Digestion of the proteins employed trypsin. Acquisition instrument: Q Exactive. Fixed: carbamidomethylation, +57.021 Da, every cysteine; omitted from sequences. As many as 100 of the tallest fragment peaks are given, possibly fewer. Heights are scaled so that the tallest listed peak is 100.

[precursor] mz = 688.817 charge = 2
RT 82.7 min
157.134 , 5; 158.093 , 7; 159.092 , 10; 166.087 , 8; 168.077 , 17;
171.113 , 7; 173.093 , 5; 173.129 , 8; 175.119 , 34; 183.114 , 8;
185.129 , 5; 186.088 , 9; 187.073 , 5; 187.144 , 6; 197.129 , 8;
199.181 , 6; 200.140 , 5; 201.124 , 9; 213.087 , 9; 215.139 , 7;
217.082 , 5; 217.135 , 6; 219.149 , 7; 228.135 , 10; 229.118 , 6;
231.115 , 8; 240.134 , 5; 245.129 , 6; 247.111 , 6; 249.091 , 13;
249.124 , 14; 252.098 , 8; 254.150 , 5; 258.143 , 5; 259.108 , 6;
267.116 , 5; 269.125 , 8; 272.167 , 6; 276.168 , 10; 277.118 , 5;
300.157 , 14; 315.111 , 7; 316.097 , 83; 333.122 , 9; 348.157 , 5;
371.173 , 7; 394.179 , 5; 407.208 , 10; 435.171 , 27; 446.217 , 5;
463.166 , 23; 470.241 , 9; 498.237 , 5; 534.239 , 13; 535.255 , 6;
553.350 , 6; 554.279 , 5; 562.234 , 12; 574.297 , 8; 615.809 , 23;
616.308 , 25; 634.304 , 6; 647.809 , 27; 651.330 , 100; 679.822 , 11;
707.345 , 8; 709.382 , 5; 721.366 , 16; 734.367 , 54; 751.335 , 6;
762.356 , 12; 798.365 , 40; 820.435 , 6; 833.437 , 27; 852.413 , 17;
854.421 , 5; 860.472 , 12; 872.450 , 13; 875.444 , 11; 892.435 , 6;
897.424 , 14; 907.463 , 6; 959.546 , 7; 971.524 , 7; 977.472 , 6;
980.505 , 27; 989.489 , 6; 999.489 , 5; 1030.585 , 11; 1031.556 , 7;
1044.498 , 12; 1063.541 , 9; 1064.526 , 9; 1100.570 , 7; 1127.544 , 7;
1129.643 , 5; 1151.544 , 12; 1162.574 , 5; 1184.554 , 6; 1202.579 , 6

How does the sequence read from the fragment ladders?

Precursor: m/z 688.817; charge: 2+; neutral mass: 1375.619 Da.

y series, reading in from the C-terminus, initial value water plus a proton (19.018):
y1 175.119: +156.101 = R
y2 276.168: +101.049 = T
y3 407.208: +131.040 = M
y4 554.279: +147.071 = F
y5 651.330: +97.051 = P
y6 798.365: +147.035 = M(+15.99)
y8 1044.498: +246.133 = possibly F + V
From the last y ion to the whole peptide (MH+): 332.13 = a gap, not read here

From a start of one proton (1.007), the b ions read from the N-terminal end:
b2 186.088: +185.081 = possibly A + N, or G + Q
b3 333.122: +147.034 = M(+15.99)

These singly charged ions give only part of the sequence: [185.081]M(ox)[246.133]M(ox)PFMTR.

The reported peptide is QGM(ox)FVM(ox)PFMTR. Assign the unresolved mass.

185.081 Da is QG, whose residues add up to 185.080.
246.133 Da is FV, whose residues add up to 246.137.
The whole peptide comes to 1375.609 Da, against 1375.619 measured.

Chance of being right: 99%
Interpreted peaks: 651.330 y5, 316.097 b3-NH3, 734.367 y6-CH4SO, 798.365 y6, 175.119 y1, 980.505 y8-CH4SO, 833.437 y7-CH4SO, 463.166 b4-NH3, 168.077 b2-H2O, 1044.498 y8, 562.234 b5-NH3, 407.208 y3, 276.168 y2, 186.088 b2, 333.122 b3, 269.125 b3-CH4SO, 1127.544 y9-CH4SO, 315.111 b3-H2O, 158.093 a2, 634.304 y5-NH3, 1184.554 y10-CH4SO, 394.179 internal M(ox)FV, 554.279 y4